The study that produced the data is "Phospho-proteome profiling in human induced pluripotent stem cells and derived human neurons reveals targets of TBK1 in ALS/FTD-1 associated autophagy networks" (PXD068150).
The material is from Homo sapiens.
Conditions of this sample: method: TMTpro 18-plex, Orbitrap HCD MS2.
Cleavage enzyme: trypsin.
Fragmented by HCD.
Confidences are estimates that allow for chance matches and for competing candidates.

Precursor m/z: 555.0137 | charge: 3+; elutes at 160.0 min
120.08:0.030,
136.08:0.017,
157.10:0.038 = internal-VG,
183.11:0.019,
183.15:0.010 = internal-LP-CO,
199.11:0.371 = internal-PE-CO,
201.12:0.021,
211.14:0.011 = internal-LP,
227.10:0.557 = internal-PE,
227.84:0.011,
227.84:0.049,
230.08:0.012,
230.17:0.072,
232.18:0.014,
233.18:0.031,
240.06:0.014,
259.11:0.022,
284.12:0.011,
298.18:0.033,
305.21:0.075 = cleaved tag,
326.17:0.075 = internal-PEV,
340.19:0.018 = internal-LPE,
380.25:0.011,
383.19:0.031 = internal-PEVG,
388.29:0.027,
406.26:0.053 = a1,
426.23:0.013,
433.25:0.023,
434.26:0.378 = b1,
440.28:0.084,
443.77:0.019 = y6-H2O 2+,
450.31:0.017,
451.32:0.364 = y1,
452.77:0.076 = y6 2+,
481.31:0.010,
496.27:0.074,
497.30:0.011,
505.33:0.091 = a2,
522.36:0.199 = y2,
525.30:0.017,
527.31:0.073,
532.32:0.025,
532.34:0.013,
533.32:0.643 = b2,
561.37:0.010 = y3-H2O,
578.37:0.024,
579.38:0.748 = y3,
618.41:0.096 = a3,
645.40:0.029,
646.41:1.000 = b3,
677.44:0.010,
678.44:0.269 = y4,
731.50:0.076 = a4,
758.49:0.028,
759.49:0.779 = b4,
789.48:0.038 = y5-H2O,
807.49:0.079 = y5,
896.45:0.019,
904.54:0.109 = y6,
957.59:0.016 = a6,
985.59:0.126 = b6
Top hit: (+304.21)-EVLLPEVGAK(+304.21) (very strong, 99%)
PTMs: a TMTpro tag on the N-terminus and a TMTpro tag on K10
Precursor error: -1.2 ppm
Matched intensity: 88%
Bond coverage: 9 of 9
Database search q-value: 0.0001
Protein's organism: Homo sapiens
Precursor neutral mass: 1662.019 Da
Order taken from the database: none